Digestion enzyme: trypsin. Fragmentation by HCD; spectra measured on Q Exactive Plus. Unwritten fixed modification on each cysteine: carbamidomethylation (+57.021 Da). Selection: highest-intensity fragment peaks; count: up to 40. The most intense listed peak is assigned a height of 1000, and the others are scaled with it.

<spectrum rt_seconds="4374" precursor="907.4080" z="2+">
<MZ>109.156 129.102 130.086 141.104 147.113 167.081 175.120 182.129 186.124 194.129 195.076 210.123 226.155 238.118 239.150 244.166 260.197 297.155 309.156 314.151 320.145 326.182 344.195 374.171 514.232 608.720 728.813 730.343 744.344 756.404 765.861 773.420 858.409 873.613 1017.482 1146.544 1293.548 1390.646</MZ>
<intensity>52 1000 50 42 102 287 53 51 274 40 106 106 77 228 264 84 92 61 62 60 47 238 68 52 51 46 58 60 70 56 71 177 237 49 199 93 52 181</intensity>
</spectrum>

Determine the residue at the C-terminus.
Residue: lysine (K).

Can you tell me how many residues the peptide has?
15 residues long.

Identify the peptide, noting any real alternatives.
#1 GKAS[Phospho]PFEEDQNRDLK (0.99)

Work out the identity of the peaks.
129.102 = y1-H2O, 130.086 = y1-NH3, 147.113 = y1, 186.124 = b2, 239.150 = b3-H2O, 260.197 = y2, 326.182 = b4-H3PO4, 374.171 = internal PFE, 728.813 = b13-H3PO4++, 730.343 = y12-H3PO4++, 756.404 = y6-NH3, 765.861 = y13-H3PO4++, 773.420 = y6, 858.409 = p-H3PO4++, 1017.482 = y8, 1146.544 = y9, 1390.646 = y11

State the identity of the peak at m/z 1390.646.
mz=1390.646; ion=y11; description=the last 11 residues (PFEEDQNRDLK), charge 1+

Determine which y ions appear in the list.
y1, y2, y6, y8, y9 and y11.

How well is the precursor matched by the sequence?
The expected m/z is 907.4095, making the error -1.6 ppm.